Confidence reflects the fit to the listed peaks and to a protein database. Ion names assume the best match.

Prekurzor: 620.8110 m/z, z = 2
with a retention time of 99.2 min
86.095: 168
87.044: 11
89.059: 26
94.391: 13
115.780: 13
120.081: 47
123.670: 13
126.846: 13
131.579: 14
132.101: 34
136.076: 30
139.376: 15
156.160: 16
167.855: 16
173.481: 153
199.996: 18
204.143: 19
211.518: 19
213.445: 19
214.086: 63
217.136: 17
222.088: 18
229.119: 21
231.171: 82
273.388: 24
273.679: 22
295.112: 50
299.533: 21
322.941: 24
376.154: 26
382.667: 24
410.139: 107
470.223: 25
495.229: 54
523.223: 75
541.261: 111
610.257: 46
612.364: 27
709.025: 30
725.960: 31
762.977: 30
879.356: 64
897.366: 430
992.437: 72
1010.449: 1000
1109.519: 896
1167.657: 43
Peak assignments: 132.101 y1+, 231.171 y2+, 295.112 b2+, 410.139 b3+, 523.223 b4+, 610.257 b5+, 897.366 b8+, 1010.449 b9+, 1109.519 b10+, 879.356 b8-H2O+, 992.437 b9-H2O+, 495.229 a4+, 229.119 internal-DI, 376.154 internal-M(ox)DI, 86.095 L/I immonium, 120.081 F immonium
Call: FM(ox)DISATDLVL
Match confidence: 99%
Modified residues: oxidation on M2
Chemical formula: C55H89N11O19S
Monoisotopic mass: 1239.6057 Da
Error: +1.4 ppm
Explained intensity: 78%
Bonds covered: 7 of 10
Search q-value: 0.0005
From protein: Intermembrane lipid transfer protein VPS13B (VPS13B, Q7Z7G8)
Location: 189-199
Precursor neutral mass: 1239.607 Da
Order not fixed by the main ion series: F1-M2, A6-D8

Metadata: The sample is from Homo sapiens. The sample: run type: fraction series; strain: SK-N-MC expressing HLA-A*02:01; material: cells; health: Ewing sarcoma; treatment: untreated; extract: HLA class I peptides (bb7.2 immunoprecipitation); fraction: 1. These peptides were analyzed without prior protease digestion. The peptides were measured on Orbitrap Fusion.